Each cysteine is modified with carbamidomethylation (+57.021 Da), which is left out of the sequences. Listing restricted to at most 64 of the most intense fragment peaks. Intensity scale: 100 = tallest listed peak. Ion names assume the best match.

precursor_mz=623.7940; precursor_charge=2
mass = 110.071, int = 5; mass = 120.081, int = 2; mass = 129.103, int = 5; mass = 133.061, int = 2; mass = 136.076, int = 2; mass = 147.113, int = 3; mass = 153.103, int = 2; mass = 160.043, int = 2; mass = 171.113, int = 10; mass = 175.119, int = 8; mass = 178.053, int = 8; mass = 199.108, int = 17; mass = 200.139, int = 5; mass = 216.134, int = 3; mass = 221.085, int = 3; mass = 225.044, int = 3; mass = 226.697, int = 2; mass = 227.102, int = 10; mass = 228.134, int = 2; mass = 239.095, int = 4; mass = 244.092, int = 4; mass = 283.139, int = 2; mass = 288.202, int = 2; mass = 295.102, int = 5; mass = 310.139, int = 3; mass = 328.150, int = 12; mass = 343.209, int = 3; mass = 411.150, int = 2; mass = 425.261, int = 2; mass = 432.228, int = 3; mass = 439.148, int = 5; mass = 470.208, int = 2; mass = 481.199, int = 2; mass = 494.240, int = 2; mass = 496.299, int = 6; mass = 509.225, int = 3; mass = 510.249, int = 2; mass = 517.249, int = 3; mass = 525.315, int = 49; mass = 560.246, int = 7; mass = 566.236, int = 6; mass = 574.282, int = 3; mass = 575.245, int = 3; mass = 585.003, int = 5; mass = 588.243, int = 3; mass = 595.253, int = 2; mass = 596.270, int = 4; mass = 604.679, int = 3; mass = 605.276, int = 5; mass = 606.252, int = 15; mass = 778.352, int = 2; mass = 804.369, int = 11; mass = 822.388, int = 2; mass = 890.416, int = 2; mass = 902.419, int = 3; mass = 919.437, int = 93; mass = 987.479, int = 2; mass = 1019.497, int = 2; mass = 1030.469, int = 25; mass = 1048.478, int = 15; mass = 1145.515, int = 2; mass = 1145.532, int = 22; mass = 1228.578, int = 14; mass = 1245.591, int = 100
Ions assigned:
175.119 y1 +R
288.202 y2 +L
425.261 y3 +H
496.299 y4 +A
822.388 y7 +D(-h2o)ND
919.437 y8 +P
1048.478 y9 +E
1145.532 y10 +P
199.108 b2 +TP
328.150 b3 +E
804.369 y7-H2O
902.419 y8-NH3
1030.469 y9-H2O
310.139 b3-H2O
171.113 a2
227.102 internal-PE
110.071 immonium H
Possible sequences: {"TPEPD(-h2o)NDAHLR": 0.45, "TPEPDND(-h2o)AHLR": 0.45}
Protein: Ubiquitin carboxyl-terminal hydrolase 20 (USP20, Q9Y2K6); Species: Homo sapiens; Observed mass: 1245.573 Da

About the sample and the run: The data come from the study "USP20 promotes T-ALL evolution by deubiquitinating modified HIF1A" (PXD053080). Material from Homo sapiens was analysed. The sample: material: cell lysate immunoprecipitate; genotype: USP20-Flag overexpression; treatment: anti-Flag (USP20-Flag) pull-down. The proteins underwent trypsin digestion. Spectra from Orbitrap Exploris 480. Processing: isotope clusters collapsed and converted to charge 1; other peaks left as measured.